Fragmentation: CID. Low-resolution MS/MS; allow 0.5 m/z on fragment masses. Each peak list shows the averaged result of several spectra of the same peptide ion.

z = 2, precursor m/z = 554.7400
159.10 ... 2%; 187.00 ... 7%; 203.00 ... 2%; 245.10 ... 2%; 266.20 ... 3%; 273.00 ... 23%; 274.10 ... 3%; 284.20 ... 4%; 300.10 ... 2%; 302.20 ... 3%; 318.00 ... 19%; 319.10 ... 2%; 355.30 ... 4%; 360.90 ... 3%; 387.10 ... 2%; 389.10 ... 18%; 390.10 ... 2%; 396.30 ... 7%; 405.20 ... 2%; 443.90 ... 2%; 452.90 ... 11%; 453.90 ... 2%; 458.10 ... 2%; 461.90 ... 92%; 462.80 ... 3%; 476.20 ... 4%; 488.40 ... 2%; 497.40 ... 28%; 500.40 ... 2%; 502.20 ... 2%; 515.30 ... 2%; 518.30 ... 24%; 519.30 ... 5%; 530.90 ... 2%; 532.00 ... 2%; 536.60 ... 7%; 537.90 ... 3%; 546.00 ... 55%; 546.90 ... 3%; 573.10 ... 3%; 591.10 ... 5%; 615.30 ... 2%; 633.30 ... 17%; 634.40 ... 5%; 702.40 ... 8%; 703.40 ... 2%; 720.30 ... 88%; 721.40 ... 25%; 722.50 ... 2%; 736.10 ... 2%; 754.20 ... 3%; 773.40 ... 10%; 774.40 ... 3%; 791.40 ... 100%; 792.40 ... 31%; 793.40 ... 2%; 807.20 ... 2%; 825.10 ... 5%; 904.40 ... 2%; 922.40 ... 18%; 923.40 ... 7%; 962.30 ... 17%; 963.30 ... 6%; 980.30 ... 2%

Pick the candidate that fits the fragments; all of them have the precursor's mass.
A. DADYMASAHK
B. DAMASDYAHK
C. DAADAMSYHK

Answer: B

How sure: secure
Peak labels:
284.20  y2
355.30  y3
518.30  y4
633.30  y5
720.30  y6
791.40  y7
396.30  y7^2+
922.40  y8
461.90  y8^2+
497.40  y9^2+
187.00  b2
318.00  b3
389.10  b4
476.20  b5
591.10  b6
754.20  b7
962.30  b9
266.20  y2-H2O
615.30  y5-H2O
773.40  y7-H2O
904.40  y8-H2O
452.90  y8-H2O^2+
300.10  b3-H2O
458.10  b5-H2O
573.10  b6-H2O
159.10  a2
546.00  parent-H2O^2+
390.10  b4 13C
519.30  y4 13C
634.40  y5 13C
721.40  y6 13C
774.40  y7-H2O 13C
792.40  y7 13C
923.40  y8 13C
963.30  b9 13C